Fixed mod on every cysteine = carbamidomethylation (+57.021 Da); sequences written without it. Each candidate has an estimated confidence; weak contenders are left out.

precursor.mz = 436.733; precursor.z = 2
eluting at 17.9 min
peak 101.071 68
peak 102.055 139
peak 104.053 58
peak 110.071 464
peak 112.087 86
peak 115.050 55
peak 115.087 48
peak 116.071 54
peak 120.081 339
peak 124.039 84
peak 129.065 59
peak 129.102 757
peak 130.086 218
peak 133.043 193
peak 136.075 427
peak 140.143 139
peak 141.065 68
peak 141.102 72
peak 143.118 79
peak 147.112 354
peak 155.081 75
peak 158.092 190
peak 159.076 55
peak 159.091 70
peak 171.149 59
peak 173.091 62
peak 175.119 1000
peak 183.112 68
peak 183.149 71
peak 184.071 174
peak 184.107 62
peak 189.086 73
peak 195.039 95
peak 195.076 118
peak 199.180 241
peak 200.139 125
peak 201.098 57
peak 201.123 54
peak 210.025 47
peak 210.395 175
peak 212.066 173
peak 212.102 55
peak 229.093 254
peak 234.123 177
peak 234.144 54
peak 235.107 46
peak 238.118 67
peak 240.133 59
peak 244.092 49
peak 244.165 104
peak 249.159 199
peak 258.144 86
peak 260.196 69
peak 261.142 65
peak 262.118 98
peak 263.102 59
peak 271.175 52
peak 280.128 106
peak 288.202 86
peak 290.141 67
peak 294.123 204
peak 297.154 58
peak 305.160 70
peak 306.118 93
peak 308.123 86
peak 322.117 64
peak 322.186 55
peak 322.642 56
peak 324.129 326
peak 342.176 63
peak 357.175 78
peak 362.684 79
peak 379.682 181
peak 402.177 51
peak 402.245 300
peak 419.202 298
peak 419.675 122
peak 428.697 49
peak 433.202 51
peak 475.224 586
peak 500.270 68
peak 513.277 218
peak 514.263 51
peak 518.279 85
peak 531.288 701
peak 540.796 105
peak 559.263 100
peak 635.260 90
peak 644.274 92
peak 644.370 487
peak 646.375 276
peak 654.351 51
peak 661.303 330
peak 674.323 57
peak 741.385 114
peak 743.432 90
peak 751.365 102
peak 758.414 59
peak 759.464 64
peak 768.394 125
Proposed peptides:
1) NNIENIR (prob. 0.95)
Modified residues: none | Theoretical neutral mass: 871.4512 Da | Explained intensity: 28% | Bond coverage: 6 of 6 | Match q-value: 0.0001 | Order taken from the database: none
Peak annotations:
mz,ion
175.119,y1
288.202,y2
402.245,y3
531.288,y4
644.370,y5
758.414,y6
229.093,b2
342.176,b3
158.092,y1-NH3
271.175,y2-NH3
513.277,y4-H2O
514.263,y4-NH3
741.385,y6-NH3
212.066,b2-NH3
201.098,a2
357.175,internal NIE
102.055,imm E
112.087,imm R-NH3

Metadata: The sample analysed here came from Actinia fragacea. Peptides were produced with trypsin as the protease. The experiment used Q Exactive HF as its mass spectrometer.